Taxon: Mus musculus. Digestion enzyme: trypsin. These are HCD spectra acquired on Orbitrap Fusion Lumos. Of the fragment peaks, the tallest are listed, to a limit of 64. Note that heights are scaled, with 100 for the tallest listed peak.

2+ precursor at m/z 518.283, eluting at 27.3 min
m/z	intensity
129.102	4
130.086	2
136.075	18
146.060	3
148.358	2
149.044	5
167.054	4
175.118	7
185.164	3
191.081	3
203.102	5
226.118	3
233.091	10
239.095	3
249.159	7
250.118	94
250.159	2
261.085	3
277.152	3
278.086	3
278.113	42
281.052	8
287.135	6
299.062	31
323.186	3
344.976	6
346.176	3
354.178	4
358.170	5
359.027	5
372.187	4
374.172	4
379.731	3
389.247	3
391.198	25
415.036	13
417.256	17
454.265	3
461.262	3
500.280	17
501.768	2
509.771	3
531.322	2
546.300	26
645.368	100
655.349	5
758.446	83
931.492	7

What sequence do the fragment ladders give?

With a charge of 2+, the precursor at m/z 518.283 amounts to 1034.551 Da as a neutral molecule.

For the y series, read from the C-terminus and start from water plus a proton (19.018):
y1 175.118: +156.100 = R
y? 417.256: +242.138 = possibly E + L/I, or K + N (order not shown)
y? 546.300: +129.044 = E
y? 645.368: +99.068 = V
y? 758.446: +113.078 = L/I
From the last y ion to the whole peptide (MH+): 277.11 = possibly N + Y (order not shown)

Reading from the N-terminal end, the b series starts at a proton (1.007):
b2 278.113: +277.106 = possibly N + Y (order not shown)
b3 391.198: +113.085 = L/I

Partial sequence: (277.106 Da)LVE(242.138 Da)R. L = Leu or Ile.

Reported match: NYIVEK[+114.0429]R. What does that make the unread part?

The gap of 277.106 is NY, calculated 277.106.
The gap of 242.138 is K[+114.0429], calculated 242.138.
Whole peptide: calculated 1034.551 Da, measured 1034.551.

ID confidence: 0.99
Annotated peaks: 136.075 imm(Y), 175.118 y1, 249.159 internal YI-CO, 250.118 a2, 261.085 b2-NH3, 277.152 internal YI, 278.113 b2, 323.186 y4^2, 354.178 internal EK[+114.0429]-H2O, 372.187 internal EK[+114.0429], 374.172 b3-NH3, 379.731 y5^2, 391.198 b3, 417.256 y2, 461.262 y6^2, 509.771 parent-NH3^2, 546.300 y3, 645.368 y4, 758.446 y5